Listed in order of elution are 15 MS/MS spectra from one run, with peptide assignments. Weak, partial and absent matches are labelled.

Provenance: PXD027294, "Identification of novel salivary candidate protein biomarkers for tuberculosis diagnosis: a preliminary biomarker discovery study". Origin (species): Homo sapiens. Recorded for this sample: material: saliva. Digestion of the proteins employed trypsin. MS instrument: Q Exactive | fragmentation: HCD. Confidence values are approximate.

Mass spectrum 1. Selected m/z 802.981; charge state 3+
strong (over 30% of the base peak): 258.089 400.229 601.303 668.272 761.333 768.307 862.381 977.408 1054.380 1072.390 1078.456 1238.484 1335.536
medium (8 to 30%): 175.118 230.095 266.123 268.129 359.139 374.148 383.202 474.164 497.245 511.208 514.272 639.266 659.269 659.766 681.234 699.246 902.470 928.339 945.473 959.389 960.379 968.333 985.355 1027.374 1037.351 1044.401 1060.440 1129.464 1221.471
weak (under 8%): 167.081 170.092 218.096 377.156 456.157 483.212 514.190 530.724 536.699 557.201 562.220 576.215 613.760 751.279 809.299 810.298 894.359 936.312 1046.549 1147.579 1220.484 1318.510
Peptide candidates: {"NMQHQEC[Carbamidomethyl]GSPC[Carbamidomethyl]TDTC[Carbamidomethyl]SNPQR": 0.99}
Protein's organism: Homo sapiens | Termini: one end was not made by the enzyme
Marked peaks: y1 at 175.118 | a2 at 218.096 | internal PC[Carbamidomethyl]-28 at 230.095 | internal PC[Carbamidomethyl] at 258.089 | internal QH at 266.123 | internal PC[Carbamidomethyl]T at 359.139 | b3 at 374.148 | y3-17 at 383.202 | y3 at 400.229 | b7-17^2 at 456.157 | internal PC[Carbamidomethyl]TD at 474.164 | a4 at 483.212 | y4-17 at 497.245 | b4 at 511.208 | y4 at 514.272 | y9-18^2 at 530.724 | b9^2 at 536.699 | b10-18^2 at 576.215 | y5 at 601.303 | b5 at 639.266 | y11-18^2 at 659.269 | y11-18^2 iso1 at 659.766 | y11^2 at 668.272 | b6-17 at 751.279 | y6 at 761.333 | b6 at 768.307 | y7 at 862.381 | b7 at 928.339 | y8-18 at 959.389 | y8-17 at 960.379 | b8-17 at 968.333 | y8 at 977.408 | b8 at 985.355 | a9 at 1044.401 | b9-18 at 1054.380 | y9-18 at 1060.440 | b9 at 1072.390 | y9 at 1078.456 | y10-18 at 1220.484 | y10 at 1238.484 | y11-17 at 1318.510 | y11 at 1335.536

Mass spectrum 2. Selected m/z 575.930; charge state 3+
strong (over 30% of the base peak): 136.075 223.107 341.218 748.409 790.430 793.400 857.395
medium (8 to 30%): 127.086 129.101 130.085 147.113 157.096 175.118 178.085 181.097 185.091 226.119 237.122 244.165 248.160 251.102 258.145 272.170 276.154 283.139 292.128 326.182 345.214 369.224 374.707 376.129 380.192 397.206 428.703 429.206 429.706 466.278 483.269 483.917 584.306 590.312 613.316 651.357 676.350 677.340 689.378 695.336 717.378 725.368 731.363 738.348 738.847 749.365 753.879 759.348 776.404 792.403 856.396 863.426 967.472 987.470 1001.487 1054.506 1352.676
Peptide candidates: not identified

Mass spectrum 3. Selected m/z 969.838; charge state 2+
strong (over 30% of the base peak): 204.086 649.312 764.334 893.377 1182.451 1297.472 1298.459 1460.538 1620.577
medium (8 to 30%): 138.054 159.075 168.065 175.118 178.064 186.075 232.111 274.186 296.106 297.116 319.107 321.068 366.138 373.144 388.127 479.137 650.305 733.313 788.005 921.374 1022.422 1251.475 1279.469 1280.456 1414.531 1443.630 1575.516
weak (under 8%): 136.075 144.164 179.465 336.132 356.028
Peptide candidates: {"TGC[Carbamidomethyl]C[Carbamidomethyl]YS[Formyl]C[Carbamidomethyl]EEDSC[Carbamidomethyl]QVR": 0.90}
Protein's organism: Homo sapiens
Marked peaks: Y immonium at 136.075 | b2 at 159.075 | y1 at 175.118 | y2 at 274.186 | b3 at 319.107 | internal C[Carbamidomethyl]C[Carbamidomethyl] at 321.068 | b4 at 479.137 | y5 at 649.312 | y6 at 764.334 | y7 at 893.377 | y8 at 1022.422 | y9 at 1182.451 | y10-18 at 1279.469 | y10-17 at 1280.456 | y10 at 1297.472 | y11 at 1460.538 | y12 at 1620.577

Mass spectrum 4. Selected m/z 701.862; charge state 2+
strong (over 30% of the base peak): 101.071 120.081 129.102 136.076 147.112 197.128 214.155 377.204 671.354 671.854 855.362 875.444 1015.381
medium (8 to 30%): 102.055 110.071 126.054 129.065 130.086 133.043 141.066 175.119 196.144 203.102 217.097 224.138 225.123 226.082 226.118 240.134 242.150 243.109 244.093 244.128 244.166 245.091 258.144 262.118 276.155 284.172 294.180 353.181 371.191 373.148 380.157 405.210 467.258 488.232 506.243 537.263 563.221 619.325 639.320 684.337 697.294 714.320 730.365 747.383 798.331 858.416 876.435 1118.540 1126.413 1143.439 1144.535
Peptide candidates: {"QLER[Deamidated]QQLETEK": 0.99}
Protein's organism: Homo sapiens
Marked peaks: a1 at 101.071 | E immonium at 102.055 | y1-18 at 129.102 | y1-17 at 130.086 | y1 at 147.112 | a2 at 214.155 | b2-18 at 224.138 | b2-17 at 225.123 | b2 at 242.150 | y2-18 at 258.144 | y2 at 276.155 | b3-18 at 353.181 | b3 at 371.191 | y3 at 377.204 | y4-18 at 488.232 | y4 at 506.243 | y5 at 619.325 | y6-17 at 730.365 | y6 at 747.383 | y7-17 at 858.416 | y7 at 875.444 | y9-17 at 1144.535

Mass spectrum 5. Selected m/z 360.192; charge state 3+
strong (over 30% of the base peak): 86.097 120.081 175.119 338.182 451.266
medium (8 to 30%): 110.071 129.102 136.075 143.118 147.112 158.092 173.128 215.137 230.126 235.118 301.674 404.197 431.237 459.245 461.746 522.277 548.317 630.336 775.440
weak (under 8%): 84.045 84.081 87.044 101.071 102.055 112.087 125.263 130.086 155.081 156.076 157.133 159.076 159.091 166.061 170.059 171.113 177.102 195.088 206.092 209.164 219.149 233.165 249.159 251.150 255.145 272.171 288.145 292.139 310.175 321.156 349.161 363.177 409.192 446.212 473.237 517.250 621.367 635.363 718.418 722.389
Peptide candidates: unassigned

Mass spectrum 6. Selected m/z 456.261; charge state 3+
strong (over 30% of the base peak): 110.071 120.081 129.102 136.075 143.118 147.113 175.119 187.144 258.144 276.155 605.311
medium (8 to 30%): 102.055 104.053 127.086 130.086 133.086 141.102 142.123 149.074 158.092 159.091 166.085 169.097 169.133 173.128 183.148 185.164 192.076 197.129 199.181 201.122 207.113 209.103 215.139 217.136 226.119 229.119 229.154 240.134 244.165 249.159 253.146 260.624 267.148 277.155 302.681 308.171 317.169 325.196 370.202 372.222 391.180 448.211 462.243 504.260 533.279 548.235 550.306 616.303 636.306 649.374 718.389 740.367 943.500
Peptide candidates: {"AVHK[Carbamyl]AVLTIDEK": 0.85, "other": 0.15}
Protein's organism: Homo sapiens
Marked peaks: E immonium at 102.055 | H immonium at 110.071 | y1-18 at 129.102 | y1-17 at 130.086 | a2 at 143.118 | y1 at 147.113 | b4^2 at 240.134 | y2-18 at 258.144 | b5-17^2 at 267.148 | y2 at 276.155 | b3 at 308.171 | b6^2 at 325.196 | y3 at 391.180 | b4-17 at 462.243 | y4 at 504.260 | b5-17 at 533.279 | b5 at 550.306 | y5 at 605.311 | b6 at 649.374 | y6 at 718.389

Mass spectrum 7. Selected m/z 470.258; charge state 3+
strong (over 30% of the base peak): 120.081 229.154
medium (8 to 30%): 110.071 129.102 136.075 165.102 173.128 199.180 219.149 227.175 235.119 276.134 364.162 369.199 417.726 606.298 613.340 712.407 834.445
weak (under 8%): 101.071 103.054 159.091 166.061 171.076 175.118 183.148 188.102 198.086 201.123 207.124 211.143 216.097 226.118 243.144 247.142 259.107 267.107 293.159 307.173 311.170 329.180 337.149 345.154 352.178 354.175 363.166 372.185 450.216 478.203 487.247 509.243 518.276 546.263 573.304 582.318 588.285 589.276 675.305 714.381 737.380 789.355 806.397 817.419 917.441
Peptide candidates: {"VFQSLPHENKPL": 0.70, "other": 0.30}
Marked peaks: Q immonium at 101.071 | H immonium at 110.071 | F immonium at 120.081 | internal SL-28 at 173.128 | internal QS-28 at 188.102 | internal QS-18 at 198.086 | internal SL at 201.123 | internal PH-28 at 207.124 | y2-18 at 211.143 | internal QS at 216.097 | a2 at 219.149 | y2 at 229.154 | internal PH at 235.119 | internal NK at 243.144 | b2 at 247.142 | internal HE at 267.107 | internal FQ at 276.134 | internal QSL-18 at 311.170 | internal QSL at 329.180 | internal FQS-18 at 345.154 | internal ENK-18 at 354.175 | internal FQS at 363.166 | internal PHE at 364.162 | y6^2 at 369.199 | internal ENK at 372.185 | y7^2 at 417.726 | internal PHEN at 478.203 | internal HENK at 509.243 | y10-17^2 at 573.304 | y5-18 at 582.318 | internal PHENK at 606.298 | y7-17 at 817.419 | y7 at 834.445

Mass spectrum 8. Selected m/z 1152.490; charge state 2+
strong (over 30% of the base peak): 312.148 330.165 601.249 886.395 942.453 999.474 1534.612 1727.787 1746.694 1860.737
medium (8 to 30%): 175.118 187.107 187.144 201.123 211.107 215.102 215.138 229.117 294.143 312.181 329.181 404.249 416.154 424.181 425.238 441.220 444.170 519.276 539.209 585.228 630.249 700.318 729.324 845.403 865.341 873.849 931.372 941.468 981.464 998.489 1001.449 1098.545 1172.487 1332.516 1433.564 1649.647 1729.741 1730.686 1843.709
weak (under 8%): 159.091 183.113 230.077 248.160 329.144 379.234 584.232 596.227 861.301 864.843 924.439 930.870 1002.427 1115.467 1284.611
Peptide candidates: {"EVTINPDTTC[Carbamidomethyl]GNDWVC[Carbamidomethyl]EHR selected as M+1": 0.90}
Marked peaks: W immonium at 159.091 | y1 at 175.118 | internal TI-28 at 187.144 | a2 at 201.123 | b2-18 at 211.107 | internal TI at 215.138 | b2 at 229.117 | internal ND at 230.077 | y2 at 312.181 | internal TIN at 329.181 | b3 at 330.165 | internal NDW at 416.154 | b4-18 at 425.238 | y3 at 441.220 | y4 at 601.249 | y5 at 700.318 | y14-18^2 at 864.843 | y14-17^2 at 865.341 | y14^2 at 873.849 | y6 at 886.395 | y15^2 at 930.870 | y15^2 iso1 at 931.372 | y8 at 1115.467 | y9 at 1172.487 | y10 at 1332.516 | y11 at 1433.564 | y12 at 1534.612 | y13 at 1649.647 | y14 at 1746.694 | y15-17 at 1843.709 | y15 at 1860.737

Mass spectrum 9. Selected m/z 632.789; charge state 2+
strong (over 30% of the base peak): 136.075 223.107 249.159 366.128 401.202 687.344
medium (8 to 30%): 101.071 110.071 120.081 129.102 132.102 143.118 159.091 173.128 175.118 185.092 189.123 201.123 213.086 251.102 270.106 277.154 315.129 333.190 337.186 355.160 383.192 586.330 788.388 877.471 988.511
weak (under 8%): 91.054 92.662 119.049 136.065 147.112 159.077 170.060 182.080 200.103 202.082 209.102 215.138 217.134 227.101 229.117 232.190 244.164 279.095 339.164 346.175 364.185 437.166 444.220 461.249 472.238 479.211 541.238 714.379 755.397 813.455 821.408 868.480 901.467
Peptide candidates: {"SYDIAQDAPDGL": 0.99}
Protein's organism: Homo sapiens | Termini: one end was not made by the enzyme
Marked peaks: Q immonium at 101.071 | y1 at 132.102 | Y immonium at 136.075 | y2 at 189.123 | a2 at 223.107 | b2 at 251.102 | internal PDG at 270.106 | internal AQD at 315.129 | b3 at 366.128 | y4-18 at 383.192 | y4 at 401.202 | y5 at 472.238 | b4 at 479.211

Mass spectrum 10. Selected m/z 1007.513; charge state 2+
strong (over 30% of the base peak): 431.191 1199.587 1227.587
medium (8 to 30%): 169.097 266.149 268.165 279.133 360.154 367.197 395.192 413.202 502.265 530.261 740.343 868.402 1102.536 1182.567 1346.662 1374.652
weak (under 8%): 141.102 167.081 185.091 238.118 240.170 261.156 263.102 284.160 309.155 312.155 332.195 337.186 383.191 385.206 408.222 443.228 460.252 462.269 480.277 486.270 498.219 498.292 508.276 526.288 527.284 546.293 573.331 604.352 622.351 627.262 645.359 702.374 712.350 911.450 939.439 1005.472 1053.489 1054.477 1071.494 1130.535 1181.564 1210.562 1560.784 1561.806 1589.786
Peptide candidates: {"AAPSVTLFPPSS[Formyl]EELQANK": 0.30, "AAPSVTLFPPS[Formyl]SEELQANK": 0.25, "[Formyl]-AAPSVTLFPPSSEELQANK": 0.05, "AAPSVT[Formyl]LFPPSSEELQANK": 0.05, "other": 0.35}
Same sequence; the site is what is uncertain.
Marked peaks under the best match: y2 at 261.156 | b4-18 at 309.155 | y3 at 332.195 | b5-18 at 408.222 | y4-17 at 443.228 | y4 at 460.252 | b6 at 527.284 | y5 at 573.331 | b7-18 at 622.351 | y6 at 702.374 | y10 at 1130.535 | y11-17 at 1210.562 | y11 at 1227.587 | y12 at 1374.652

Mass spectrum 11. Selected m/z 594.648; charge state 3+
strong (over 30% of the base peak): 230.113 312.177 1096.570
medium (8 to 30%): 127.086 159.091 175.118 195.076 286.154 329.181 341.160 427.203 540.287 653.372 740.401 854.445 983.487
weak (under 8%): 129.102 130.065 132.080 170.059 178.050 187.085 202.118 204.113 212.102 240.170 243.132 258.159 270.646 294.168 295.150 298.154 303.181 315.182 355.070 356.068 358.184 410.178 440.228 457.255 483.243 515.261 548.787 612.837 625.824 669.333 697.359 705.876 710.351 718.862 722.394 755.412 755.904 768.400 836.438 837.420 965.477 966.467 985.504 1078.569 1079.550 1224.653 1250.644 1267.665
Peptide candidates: {"TQVWK[Carbamyl]LENSLLDHR": 0.90}
Protein's organism: Homo sapiens
Marked peaks: W immonium at 159.091 | y1 at 175.118 | a2 at 202.118 | b2-18 at 212.102 | b2 at 230.113 | internal LE at 243.132 | internal VW-28 at 258.159 | y4^2 at 270.646 | internal VW at 286.154 | y2-18 at 294.168 | y2-17 at 295.150 | y2 at 312.177 | b3 at 329.181 | internal WK[Carbamyl] at 358.184 | y3-17 at 410.178 | y3 at 427.203 | internal VWK[Carbamyl] at 457.255 | y8-18^2 at 483.243 | b4 at 515.261 | y4 at 540.287 | y9^2 at 548.787 | y10-17^2 at 625.824 | y5 at 653.372 | b5-17 at 669.333 | y11-17^2 at 718.862 | y6-18 at 722.394 | y6 at 740.401 | y12-17^2 at 768.400 | y7-18 at 836.438 | y7-17 at 837.420 | y7 at 854.445 | y8-18 at 965.477 | y8-17 at 966.467 | y8 at 983.487 | y9-18 at 1078.569 | y9-17 at 1079.550 | y9 at 1096.570 | y10-17 at 1250.644 | y10 at 1267.665

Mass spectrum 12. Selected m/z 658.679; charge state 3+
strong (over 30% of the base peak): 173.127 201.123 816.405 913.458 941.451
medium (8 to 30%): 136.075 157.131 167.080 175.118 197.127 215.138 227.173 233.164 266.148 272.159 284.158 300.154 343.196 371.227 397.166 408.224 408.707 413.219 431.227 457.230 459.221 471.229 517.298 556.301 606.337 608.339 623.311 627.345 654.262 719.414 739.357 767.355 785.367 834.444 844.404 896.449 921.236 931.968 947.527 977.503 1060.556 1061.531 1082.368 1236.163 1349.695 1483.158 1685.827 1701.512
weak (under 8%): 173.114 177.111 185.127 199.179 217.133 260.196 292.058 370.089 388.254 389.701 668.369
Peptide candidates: {"IAKNEAATN[Deamidated]ELMRWGLR": 0.30, "other": 0.70}
Marked peaks: a2 at 157.131 | y3^2 at 173.114 | y1 at 175.118 | b2 at 185.127 | b5 at 556.301 | b6 at 627.345 | b9-18 at 896.449 | y8 at 1060.556

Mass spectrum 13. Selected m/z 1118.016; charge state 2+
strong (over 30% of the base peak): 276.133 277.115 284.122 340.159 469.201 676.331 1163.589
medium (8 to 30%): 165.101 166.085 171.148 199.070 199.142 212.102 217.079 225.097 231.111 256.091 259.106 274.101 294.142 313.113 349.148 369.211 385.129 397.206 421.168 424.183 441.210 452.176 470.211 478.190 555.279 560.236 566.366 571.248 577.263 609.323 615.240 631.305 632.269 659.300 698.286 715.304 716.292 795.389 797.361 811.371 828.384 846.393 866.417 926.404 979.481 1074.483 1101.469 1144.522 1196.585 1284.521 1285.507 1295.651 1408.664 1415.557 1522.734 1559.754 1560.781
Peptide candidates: {"VVESNFPNQEYTLGSEFQF": 0.90}
Protein's organism: Homo sapiens | Termini: one end was not made by the enzyme
Marked peaks: y1 at 166.085 | a2 at 171.148 | b2 at 199.142 | internal GSE-18 at 256.091 | internal GSE at 274.101 | y2-18 at 276.133 | y2-17 at 277.115 | y2 at 294.142 | internal PNQ at 340.159 | internal SNF at 349.148 | b4-18 at 397.206 | internal QEY at 421.168 | y3-17 at 424.183 | y3 at 441.210 | internal PNQE at 469.201 | internal ESNF at 478.190 | b6-17 at 659.300 | b6 at 676.331 | y9-17 at 1074.483 | b10 at 1144.522

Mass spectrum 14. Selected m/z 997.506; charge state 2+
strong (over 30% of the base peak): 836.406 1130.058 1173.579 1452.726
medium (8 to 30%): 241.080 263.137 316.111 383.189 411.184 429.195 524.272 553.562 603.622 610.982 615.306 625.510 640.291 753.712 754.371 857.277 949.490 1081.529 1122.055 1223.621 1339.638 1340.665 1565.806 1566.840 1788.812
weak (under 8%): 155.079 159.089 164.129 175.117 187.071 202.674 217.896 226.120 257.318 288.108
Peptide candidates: {"EEGLILFDQIPVS[Formyl]SGFSK": 0.15, "EEGLILFDQIPVSS[Formyl]GFSK": 0.15, "EEGLILFDQIPVSSGFS[Formyl]K": 0.15, "other": 0.55}
Same sequence; the site is what is uncertain.
Marked peaks under the best match: internal EG at 187.071 | b2-18 at 241.080 | b3 at 316.111 | b4-18 at 411.184 | b4 at 429.195 | b5-18 at 524.272 | y6 at 640.291 | y8 at 836.406 | y9 at 949.490 | y12 at 1339.638 | y13 at 1452.726 | y14 at 1565.806

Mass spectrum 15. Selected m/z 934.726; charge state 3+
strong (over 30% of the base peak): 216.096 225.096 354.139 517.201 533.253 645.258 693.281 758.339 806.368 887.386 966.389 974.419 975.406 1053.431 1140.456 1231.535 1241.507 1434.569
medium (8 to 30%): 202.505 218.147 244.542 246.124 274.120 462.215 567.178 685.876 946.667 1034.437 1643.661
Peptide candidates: unknown